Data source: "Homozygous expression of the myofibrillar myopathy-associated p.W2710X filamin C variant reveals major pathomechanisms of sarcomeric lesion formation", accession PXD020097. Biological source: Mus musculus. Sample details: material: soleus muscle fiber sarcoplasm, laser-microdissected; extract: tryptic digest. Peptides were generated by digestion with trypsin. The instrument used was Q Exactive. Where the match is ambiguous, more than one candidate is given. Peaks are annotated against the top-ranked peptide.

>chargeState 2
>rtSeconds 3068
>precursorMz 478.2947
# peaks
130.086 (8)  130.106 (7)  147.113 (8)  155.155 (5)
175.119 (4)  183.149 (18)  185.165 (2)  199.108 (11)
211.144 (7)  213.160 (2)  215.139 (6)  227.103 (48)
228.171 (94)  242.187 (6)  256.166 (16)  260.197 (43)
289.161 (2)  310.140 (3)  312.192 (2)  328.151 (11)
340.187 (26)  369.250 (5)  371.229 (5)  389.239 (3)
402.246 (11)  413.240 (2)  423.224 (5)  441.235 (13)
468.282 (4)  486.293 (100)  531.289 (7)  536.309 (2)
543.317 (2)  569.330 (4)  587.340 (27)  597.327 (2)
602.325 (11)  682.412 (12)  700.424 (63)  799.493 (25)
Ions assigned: {"y1 +K": 147.113, "y2 +I": 260.197, "y3 +E": 389.239, "y4 +P": 486.293, "y5 +T": 587.340, "y6 +I": 700.424, "y7 +V": 799.493, "b2 +[Carbamidomethyl]-VV": 256.166, "b3 +I": 369.250, "y1-NH3": 130.086, "y2-H2O": 242.187, "y3-H2O": 371.229, "y4-H2O": 468.282, "y5-H2O": 569.330, "y6-H2O": 682.412, "a2": 228.171, "internal VI-CO": 185.165, "internal TP": 199.108, "internal VI": 213.160, "internal IT": 215.139, "internal PE": 227.103, "internal TPE-H2O": 310.140, "internal ITP": 312.192, "internal TPE": 328.151, "internal PEI": 340.187, "internal ITPE": 441.235}
Best candidate: [Carbamidomethyl]-VVITPEIK - 90%
Calculated mass: 954.5750 Da
Precursor error: -0.1 ppm
Share of listed intensity explained: 87%
Cleavages seen: 7 of 7
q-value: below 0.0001
Protein: Myomesin-1 (Myom1, Q62234)
Organism: Mus musculus
Measured neutral mass: 954.575 Da